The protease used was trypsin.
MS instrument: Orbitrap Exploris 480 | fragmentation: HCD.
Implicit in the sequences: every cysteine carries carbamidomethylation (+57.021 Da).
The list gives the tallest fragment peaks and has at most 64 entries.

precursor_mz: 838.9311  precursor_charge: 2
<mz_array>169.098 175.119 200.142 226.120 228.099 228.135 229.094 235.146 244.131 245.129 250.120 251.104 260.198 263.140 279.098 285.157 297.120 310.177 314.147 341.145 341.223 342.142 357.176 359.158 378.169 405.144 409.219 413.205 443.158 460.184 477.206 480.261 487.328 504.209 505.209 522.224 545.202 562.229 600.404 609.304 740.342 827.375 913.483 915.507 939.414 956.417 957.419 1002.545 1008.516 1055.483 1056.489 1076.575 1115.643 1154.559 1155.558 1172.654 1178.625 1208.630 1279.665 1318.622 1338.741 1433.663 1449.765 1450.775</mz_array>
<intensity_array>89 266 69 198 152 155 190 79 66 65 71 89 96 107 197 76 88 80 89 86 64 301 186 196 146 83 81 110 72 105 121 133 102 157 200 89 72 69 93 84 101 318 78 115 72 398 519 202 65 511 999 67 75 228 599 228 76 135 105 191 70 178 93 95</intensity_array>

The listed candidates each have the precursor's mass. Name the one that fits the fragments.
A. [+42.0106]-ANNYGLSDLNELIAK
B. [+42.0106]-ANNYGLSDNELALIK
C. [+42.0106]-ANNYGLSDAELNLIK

The answer is C, [+42.0106]-ANNYGLSDAELNLIK. Matching b and y ions: 9 for A, 10 for B and 12 for C.

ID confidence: 0.99
Annotation: 260.198 is y2 | 487.328 is y4 | 600.404 is y5 | 915.507 is y8 | 1002.545 is y9 | 1115.643 is y10 | 1172.654 is y11 | 1449.765 is y13 | 228.099 is b2 | 342.142 is b3 | 505.209 is b4 | 562.229 is b5 | 545.202 is b5-NH3 | 314.147 is a3 | 1450.775 is y13 iso1
Further peaks fit a co-eluting peptide: GSVDYVVESMEASFR [z=2] - 175.119 is y1 | 244.131 is b3 | 359.158 is b4 | 409.219 is y3 | 480.261 is y4 | 522.224 is b5 | 609.304 is y5 | 740.342 is y6 | 827.375 is y7 | 956.417 is y8 | 1055.483 is y9 | 1154.559 is y10